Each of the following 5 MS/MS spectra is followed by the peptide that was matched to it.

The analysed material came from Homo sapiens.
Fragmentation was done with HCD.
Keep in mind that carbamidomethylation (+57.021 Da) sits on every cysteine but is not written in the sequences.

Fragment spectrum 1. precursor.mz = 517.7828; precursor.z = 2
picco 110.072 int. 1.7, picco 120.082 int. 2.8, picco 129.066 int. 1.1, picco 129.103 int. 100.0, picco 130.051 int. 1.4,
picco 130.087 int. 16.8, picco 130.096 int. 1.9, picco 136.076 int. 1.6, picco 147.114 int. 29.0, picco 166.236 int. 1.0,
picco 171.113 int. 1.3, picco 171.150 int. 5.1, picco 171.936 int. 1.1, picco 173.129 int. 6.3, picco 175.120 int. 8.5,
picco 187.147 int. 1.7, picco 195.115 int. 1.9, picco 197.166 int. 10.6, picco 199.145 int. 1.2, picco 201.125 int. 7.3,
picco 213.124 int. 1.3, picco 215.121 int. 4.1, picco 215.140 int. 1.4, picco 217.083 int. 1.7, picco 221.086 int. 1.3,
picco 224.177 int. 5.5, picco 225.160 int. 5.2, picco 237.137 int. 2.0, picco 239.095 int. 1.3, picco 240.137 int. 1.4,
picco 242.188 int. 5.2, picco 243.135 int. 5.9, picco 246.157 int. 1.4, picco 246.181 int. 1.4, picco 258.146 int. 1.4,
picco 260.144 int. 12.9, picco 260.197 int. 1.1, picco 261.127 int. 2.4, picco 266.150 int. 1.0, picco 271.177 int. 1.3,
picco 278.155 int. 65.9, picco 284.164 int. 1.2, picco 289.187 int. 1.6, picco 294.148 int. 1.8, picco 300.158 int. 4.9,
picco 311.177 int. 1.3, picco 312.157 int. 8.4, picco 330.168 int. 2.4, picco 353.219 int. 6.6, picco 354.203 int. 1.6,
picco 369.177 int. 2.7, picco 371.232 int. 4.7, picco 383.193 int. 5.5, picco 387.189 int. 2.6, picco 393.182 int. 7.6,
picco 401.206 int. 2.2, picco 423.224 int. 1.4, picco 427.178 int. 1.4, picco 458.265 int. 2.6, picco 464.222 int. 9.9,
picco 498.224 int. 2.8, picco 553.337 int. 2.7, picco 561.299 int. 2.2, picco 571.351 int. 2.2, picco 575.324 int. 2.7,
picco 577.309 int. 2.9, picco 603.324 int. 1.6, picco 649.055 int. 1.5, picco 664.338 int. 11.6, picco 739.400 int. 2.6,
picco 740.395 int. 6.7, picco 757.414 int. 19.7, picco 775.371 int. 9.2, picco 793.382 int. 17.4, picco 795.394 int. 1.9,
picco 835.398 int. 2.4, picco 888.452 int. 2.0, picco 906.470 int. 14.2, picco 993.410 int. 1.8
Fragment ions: y1-H2O 129.103 | y1-NH3 130.087 | y1 147.114 | int. SI-CO 173.129 | int. SI 201.125 | int. LE-CO 215.140 | int. ES 217.083 | b2-H2O 224.177 | b2-NH3 225.160 | b2 242.188 | int. LE 243.135 | y2-H2O 260.144 | y2-NH3 261.127 | y2 278.155 | int. IAD 300.158 | int. LES-H2O 312.157 | int. LES 330.168 | b3-H2O 353.219 | b3-NH3 354.203 | b3 371.232 | int. SIAD 387.189 | y3 393.182 | int. ESIA 401.206 | b4 458.265 | y4 464.222 | b5-H2O 553.337 | b5 571.351 | y5 577.309 | y6 664.338 | b7-H2O 739.400 | b7-NH3 740.395 | b7 757.414 | y7-H2O 775.371 | y7 793.382 | b8 888.452 | y8 906.470
Proposed sequence: KLESIADMK [confident, 99%]

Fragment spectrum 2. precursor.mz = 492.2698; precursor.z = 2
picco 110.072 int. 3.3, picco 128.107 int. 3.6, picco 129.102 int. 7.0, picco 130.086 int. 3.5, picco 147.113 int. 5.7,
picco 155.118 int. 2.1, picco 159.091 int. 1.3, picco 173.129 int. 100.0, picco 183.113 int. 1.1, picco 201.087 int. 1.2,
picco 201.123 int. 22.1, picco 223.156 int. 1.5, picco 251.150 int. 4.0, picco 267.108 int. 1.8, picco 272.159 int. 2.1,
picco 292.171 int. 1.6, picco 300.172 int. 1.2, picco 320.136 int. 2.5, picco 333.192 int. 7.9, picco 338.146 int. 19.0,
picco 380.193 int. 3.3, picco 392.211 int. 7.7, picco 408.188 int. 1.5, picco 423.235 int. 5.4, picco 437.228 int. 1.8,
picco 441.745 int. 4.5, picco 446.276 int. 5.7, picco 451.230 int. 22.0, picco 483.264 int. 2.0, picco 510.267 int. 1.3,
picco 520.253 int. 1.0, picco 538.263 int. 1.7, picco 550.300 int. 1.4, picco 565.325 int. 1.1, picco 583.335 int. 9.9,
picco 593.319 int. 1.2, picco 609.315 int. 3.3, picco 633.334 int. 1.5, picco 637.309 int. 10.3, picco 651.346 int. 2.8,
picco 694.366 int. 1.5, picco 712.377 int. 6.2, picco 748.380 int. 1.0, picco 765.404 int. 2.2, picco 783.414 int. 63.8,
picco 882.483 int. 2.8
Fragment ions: Imm-H 110.072 | y1-H2O 129.102 | y1-NH3 130.086 | y1 147.113 | Imm-W 159.091 | a2 173.129 | b2-H2O 183.113 | int. AE 201.087 | b2 201.123 | int. HL-CO 223.156 | int. HL 251.150 | int. EH 267.108 | b3 272.159 | y4^2 292.171 | int. LW 300.172 | int. AEH-H2O 320.136 | y2 333.192 | int. AEH 338.146 | int. EHL 380.193 | y6^2 392.211 | int. HLW 437.228 | y7^2 441.745 | y3 446.276 | int. AEHL 451.230 | prec-H2O^2 483.264 | a5 510.267 | b5-H2O 520.253 | b5 538.263 | y4-H2O 565.325 | y4 583.335 | b6-H2O 633.334 | b6 651.346 | y5-H2O 694.366 | y5 712.377 | y6-H2O 765.404 | y6 783.414 | y7 882.483
Proposed sequence: TVAEHLWK [confident, 99%]

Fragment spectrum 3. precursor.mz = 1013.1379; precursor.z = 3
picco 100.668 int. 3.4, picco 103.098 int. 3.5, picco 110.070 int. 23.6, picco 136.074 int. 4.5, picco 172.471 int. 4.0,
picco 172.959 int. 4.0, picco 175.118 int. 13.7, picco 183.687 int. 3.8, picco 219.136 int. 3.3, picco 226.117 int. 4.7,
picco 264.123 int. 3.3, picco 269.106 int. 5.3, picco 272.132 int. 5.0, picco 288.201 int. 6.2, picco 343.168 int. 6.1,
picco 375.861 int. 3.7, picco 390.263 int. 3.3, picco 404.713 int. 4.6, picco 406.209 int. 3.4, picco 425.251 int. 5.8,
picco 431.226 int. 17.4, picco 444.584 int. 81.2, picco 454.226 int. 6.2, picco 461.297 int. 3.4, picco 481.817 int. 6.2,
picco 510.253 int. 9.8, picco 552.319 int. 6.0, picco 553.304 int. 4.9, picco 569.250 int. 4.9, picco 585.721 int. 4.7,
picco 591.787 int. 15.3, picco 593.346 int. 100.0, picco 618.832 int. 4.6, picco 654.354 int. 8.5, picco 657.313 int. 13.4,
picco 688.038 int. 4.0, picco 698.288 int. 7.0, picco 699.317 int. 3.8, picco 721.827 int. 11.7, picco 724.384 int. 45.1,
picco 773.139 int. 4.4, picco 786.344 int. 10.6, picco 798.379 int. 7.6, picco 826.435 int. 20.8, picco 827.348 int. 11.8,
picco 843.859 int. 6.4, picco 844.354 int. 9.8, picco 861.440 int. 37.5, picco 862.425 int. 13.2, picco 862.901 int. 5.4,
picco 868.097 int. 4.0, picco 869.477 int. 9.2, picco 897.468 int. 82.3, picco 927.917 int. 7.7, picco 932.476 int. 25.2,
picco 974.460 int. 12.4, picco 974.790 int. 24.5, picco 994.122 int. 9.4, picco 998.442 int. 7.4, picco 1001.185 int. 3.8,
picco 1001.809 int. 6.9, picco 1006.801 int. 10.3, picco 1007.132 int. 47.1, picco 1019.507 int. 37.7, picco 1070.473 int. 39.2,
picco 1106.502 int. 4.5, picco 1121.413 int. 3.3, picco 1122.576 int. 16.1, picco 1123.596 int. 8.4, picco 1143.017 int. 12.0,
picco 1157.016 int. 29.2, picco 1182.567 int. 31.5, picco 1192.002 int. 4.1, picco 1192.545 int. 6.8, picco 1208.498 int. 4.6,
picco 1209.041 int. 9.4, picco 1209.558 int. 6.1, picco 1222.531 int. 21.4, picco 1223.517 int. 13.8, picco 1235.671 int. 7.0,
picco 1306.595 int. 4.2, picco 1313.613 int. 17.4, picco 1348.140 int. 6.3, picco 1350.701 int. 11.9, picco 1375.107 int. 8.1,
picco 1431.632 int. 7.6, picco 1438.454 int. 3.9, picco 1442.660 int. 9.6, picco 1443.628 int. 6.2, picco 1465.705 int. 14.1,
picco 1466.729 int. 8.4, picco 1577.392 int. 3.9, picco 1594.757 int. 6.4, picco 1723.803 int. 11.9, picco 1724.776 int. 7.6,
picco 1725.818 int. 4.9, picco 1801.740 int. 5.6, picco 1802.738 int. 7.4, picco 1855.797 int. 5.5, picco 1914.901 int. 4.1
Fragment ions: Imm-H 110.070 | Imm-Y 136.074 | y1 175.118 | int. PQ 226.117 | int. HM 269.106 | b2 272.132 | y2 288.201 | b3 343.168 | b8-H2O^2 404.713 | y3 425.251 | y7^2 431.226 | int. PQLD 454.226 | y9^2 510.253 | b5 553.304 | int. PQLDD 569.250 | y10^2 591.787 | y5 593.346 | b6 654.354 | y11^2 657.313 | int. PQLDDE 698.288 | y12^2 721.827 | y6 724.384 | y13^2 786.344 | b8 826.435 | y14^2 843.859 | y14^2+i 844.354 | y7 861.440 | a9 869.477 | b9 897.468 | b17^2 927.917 | y8 932.476 | y26^3 974.460 | y26^3+i 974.790 | prec-H2O^3 1006.801 | prec-NH3^3 1007.132 | y9 1019.507 | y18^2 1070.473 | b11 1122.576 | b21^2 1157.016 | y10 1182.567 | b22^2 1222.531 | b12 1235.671 | b24^2 1306.595 | y11 1313.613 | b13 1350.701 | b25^2 1375.107 | b26^2 1431.632 | y12 1442.660 | b14 1465.705 | b15 1594.757 | b16 1723.803 | y15 1801.740 | y15+i 1802.738
Proposed sequence: DRAPLTATAPQLDDEEMYSAHMPAHLR isolated at M+1 [probable, 90%]

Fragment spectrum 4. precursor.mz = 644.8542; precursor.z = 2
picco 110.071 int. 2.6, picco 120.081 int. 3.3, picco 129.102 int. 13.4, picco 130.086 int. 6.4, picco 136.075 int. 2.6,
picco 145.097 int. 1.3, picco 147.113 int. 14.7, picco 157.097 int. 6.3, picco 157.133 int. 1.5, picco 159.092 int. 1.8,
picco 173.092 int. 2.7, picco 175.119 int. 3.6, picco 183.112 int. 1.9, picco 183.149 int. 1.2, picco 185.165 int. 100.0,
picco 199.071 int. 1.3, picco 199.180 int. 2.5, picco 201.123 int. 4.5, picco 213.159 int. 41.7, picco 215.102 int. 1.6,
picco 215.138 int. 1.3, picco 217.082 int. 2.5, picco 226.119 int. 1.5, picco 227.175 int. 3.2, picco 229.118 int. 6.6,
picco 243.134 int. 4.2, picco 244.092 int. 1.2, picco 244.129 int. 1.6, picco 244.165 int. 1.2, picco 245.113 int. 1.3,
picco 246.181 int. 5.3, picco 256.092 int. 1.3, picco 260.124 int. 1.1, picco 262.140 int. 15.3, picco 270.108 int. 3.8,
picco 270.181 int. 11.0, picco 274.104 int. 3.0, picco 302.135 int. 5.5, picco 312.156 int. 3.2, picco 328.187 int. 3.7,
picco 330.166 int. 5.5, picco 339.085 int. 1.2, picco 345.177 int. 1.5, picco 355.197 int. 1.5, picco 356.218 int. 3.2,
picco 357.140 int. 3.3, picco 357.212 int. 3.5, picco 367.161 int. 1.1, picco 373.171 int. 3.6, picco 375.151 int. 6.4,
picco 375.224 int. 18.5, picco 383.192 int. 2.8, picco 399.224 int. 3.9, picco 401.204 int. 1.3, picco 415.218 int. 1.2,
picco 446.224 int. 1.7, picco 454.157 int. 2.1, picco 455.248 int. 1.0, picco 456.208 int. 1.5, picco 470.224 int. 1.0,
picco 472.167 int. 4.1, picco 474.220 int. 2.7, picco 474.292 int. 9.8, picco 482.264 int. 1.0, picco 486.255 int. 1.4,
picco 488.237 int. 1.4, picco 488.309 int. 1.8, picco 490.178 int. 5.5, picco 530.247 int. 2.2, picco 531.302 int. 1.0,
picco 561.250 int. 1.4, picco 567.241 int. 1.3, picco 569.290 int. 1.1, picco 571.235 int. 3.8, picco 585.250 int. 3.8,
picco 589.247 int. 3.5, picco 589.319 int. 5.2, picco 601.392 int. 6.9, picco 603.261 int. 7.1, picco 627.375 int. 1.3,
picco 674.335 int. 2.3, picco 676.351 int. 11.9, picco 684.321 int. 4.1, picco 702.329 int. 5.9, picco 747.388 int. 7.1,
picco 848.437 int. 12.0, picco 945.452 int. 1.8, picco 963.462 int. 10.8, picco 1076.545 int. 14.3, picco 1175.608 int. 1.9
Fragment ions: y1-H2O 129.102 | y1-NH3 130.086 | int. TA-CO 145.097 | y1 147.113 | int. TA 173.092 | a2 185.165 | int. DT-H2O 199.071 | int. LD-CO 201.123 | b2 213.159 | int. DV 215.102 | int. DT 217.082 | int. LD 229.118 | y2-H2O 244.129 | y2-NH3 245.113 | int. ASD-H2O 256.092 | int. TAS 260.124 | y2 262.140 | int. ASD 274.104 | int. SDV 302.135 | int. VLD 328.187 | y6-NH3^2 330.166 | y3-H2O 357.212 | int. ASDV 373.171 | int. DTAS 375.151 | y3 375.224 | int. LDTA 401.204 | int. SDVL 415.218 | y4 474.292 | y5 589.319 | y6 676.351 | y7 747.388 | y8 848.437 | y9-H2O 945.452 | y9 963.462 | y10 1076.545 | y11 1175.608
Proposed sequence: IVLDTASDVLDK [confident, 99%]

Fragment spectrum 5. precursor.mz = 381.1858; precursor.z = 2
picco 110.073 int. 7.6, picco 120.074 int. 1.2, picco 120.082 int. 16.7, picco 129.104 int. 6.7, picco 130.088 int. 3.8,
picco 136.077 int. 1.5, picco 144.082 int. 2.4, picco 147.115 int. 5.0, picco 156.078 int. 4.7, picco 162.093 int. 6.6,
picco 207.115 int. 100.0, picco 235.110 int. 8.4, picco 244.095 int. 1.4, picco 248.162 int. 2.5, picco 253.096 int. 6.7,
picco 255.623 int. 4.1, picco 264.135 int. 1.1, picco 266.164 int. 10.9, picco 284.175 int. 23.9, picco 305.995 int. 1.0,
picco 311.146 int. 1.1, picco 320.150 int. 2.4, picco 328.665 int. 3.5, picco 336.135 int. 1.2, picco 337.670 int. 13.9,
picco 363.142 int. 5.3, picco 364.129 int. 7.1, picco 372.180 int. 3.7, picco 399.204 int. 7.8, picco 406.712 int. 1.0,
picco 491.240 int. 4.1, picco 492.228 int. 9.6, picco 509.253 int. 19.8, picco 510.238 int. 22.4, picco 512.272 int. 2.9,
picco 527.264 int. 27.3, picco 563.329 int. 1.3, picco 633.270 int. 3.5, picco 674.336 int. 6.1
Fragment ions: Imm-H 110.073 | Imm-F 120.082 | y1-H2O 129.104 | y1-NH3 130.088 | y1 147.115 | a2 207.115 | b2 235.110 | int. QD 244.095 | int. DH 253.096 | y4-NH3^2 255.623 | y4^2 264.135 | y2-H2O 266.164 | y2 284.175 | y5-H2O^2 328.665 | y5^2 337.670 | prec-H2O^2 372.180 | y3 399.204 | y4-H2O 509.253 | y4-NH3 510.238 | y4 527.264 | y5 674.336
Proposed sequence: SFQDHK [confident, 99%]